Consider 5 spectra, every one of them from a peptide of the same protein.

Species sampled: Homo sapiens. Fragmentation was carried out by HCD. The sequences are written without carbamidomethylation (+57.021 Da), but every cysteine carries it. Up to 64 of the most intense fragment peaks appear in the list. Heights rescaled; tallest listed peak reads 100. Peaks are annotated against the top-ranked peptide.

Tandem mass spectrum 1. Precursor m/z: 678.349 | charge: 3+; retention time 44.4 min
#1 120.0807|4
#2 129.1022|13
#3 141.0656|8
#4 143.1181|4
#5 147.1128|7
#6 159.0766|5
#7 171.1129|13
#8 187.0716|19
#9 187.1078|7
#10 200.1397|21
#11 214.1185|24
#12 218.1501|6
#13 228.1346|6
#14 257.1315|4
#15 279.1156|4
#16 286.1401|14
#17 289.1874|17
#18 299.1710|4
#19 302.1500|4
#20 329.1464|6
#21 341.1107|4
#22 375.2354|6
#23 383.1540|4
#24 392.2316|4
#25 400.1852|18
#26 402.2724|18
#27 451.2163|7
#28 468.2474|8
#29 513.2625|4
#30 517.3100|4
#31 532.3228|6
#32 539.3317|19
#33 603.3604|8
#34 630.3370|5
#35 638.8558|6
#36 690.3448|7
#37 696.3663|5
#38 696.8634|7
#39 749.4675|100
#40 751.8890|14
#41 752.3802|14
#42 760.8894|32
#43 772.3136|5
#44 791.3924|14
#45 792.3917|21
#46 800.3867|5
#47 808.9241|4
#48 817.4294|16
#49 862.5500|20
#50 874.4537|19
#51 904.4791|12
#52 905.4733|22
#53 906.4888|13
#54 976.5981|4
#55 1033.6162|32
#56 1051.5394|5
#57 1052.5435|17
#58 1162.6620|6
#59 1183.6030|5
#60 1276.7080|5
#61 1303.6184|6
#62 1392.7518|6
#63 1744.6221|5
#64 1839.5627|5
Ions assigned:
ion	m/z
y1-H2O+	129.10
y1+	147.11
a2+	159.08
b2+	187.07
y2-H2O+	200.14
int VN	214.12
y2+	218.15
int NI	228.13
b3+	286.14
y3+	289.19
int DVN	329.15
y7++	375.24
b4-NH3+	383.15
b4+	400.19
y4+	402.27
b5+	513.26
y10++	517.31
int PLHLA	532.32
y5+	539.33
int PLHLAA	603.36
y12-NH3++	630.34
y12++	638.86
y13++	696.37
y13++ isotope	696.86
y7+	749.47
y14-H2O++	751.89
y14-NH3++	752.38
y14++	760.89
y15-NH3++	808.92
y15++	817.43
y8+	862.55
y16++	874.45
y9+	976.60
y10+	1033.62
y11+	1162.66
y12+	1276.71
Top candidate: ADVNIEDNEGNLPLHLAAK [99%]

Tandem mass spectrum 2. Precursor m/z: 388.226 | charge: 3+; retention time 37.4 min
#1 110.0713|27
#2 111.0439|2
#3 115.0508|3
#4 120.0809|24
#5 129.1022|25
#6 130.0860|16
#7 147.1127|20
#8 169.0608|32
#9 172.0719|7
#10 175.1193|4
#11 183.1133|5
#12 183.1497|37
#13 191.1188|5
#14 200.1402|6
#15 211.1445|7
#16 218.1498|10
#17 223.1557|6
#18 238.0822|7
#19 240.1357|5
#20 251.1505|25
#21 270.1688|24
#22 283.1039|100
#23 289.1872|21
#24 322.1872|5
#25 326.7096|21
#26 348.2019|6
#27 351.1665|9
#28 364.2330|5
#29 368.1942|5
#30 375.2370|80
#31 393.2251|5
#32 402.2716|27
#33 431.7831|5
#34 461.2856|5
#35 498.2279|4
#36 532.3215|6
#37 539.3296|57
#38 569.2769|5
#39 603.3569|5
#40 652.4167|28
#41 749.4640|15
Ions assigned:
ion	m/z
H immonium	110.07
y1-H2O+	129.10
y1-NH3+	130.09
y1+	147.11
b2-H2O+	169.06
int GN	172.07
int LP-CO	183.15
y2-H2O+	200.14
int LP	211.14
y2+	218.15
int LH-CO	223.16
int LH	251.15
y5++	270.17
b3-H2O+	283.10
y3+	289.19
int HLA	322.19
y6++	326.71
int PLH	348.20
int LHL	364.23
y7++	375.24
int HLAA	393.23
y4+	402.27
y8++	431.78
int LPLH	461.29
int PLHLA	532.32
y5+	539.33
int PLHLAA	603.36
y6+	652.42
y7+	749.46
Top candidate: EGNLPLHLAAK [99%]

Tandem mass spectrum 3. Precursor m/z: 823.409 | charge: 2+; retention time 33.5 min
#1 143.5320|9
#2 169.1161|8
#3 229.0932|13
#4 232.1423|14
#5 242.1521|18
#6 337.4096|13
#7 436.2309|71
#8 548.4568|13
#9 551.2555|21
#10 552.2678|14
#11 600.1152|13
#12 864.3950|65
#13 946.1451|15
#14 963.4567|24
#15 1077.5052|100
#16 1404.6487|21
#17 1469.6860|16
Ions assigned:
ion	m/z
int NN	229.09
y2+	232.14
b2+	242.15
y4+	436.23
y5+	551.26
b5-NH3+	552.27
y8+	864.40
y9+	963.46
y10+	1077.51
y13+	1404.65
Top candidate: LQNNVNVNAQN[Deamidated]GFGR [99%]

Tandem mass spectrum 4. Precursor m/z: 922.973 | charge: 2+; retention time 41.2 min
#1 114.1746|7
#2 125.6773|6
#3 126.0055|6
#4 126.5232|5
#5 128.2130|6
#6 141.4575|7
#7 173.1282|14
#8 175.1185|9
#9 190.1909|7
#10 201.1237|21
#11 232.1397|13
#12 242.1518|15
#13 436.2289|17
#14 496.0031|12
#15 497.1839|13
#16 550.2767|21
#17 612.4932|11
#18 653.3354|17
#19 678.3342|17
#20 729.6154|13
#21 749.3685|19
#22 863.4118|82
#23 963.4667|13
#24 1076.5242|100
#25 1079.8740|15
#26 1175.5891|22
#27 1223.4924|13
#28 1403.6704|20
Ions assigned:
ion	m/z
a2+	173.13
y1+	175.12
b2+	201.12
y2+	232.14
int LQ	242.15
y4+	436.23
y5+	550.28
y6+	678.33
y7+	749.37
y8+	863.41
y10+	1076.52
y11+	1175.59
y13+	1403.67
Top candidate: SLLQNNVNVNAQNGFGR [99%]

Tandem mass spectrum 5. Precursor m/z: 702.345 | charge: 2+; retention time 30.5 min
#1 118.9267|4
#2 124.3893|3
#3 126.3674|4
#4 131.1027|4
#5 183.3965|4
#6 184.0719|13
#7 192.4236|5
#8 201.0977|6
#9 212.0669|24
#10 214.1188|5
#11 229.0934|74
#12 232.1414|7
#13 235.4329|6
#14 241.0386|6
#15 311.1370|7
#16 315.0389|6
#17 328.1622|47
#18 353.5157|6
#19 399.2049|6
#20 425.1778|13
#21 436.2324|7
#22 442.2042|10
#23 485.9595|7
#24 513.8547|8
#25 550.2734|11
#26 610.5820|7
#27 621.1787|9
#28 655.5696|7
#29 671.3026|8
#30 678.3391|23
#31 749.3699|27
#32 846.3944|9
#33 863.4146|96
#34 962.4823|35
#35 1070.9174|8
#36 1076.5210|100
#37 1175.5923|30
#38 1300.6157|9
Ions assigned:
ion	m/z
a2+	201.10
b2-NH3+	212.07
int NV	214.12
b2+	229.09
y2+	232.14
b3-NH3+	311.14
b3+	328.16
b4-NH3+	425.18
y4+	436.23
b4+	442.20
y5+	550.27
y6+	678.34
y7+	749.37
y8-NH3+	846.39
y8+	863.41
y9+	962.48
y10+	1076.52
y11+	1175.59
Top candidate: NNVNVNAQNGFGR [99%]

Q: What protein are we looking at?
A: Cyclin-dependent kinase 4 inhibitor C (CDKN2C, P42773).

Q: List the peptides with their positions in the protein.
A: SLLQNNVNVNAQNGFGR (23-39), LQNNVNVNAQNGFGR (25-39), NNVNVNAQNGFGR (27-39), ADVNIEDNEGNLPLHLAAK (94-112), EGNLPLHLAAK (102-112).

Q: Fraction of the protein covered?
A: The sequence coverage is 36 of 168 residues, equal to 21%.